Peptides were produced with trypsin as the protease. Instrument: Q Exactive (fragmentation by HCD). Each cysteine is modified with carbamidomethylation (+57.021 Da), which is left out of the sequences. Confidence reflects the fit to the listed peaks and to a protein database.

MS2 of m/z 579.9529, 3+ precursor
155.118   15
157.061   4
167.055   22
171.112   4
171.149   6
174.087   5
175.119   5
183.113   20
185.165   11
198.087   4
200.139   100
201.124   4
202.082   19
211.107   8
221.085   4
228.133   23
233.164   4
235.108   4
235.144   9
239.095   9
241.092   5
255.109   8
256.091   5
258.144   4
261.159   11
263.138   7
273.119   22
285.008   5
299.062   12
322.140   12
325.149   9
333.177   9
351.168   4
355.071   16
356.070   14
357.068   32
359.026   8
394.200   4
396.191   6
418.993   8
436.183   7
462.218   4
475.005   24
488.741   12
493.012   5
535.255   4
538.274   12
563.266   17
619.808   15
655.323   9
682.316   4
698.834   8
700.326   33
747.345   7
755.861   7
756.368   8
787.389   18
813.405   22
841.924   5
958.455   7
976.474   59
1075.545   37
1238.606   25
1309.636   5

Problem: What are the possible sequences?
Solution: {"NLNSAYVYLHTEGEK": 0.99}

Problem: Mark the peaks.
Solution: 333.177 y3, 462.218 y4, 563.266 y5, 700.326 y6, 813.405 y7, 976.474 y8, 488.741 y8++, 1075.545 y9, 538.274 y9++, 1238.606 y10, 619.808 y10++, 1309.636 y11, 655.323 y11++, 698.834 y12++, 755.861 y13++, 228.133 b2, 258.144 y2-H2O, 682.316 y6-H2O, 958.455 y8-H2O, 747.345 y13-NH3++, 211.107 b2-NH3, 325.149 b3-NH3, 200.139 a2, 174.087 internal-NS-CO, 202.082 internal-NS, 235.108 internal-AY, 235.144 internal-YV-CO, 255.109 internal-NSA-H2O, 263.138 internal-YV, 273.119 internal-NSA, 322.140 internal-SAY, 436.183 internal-NSAY, 756.368 y13++ 13C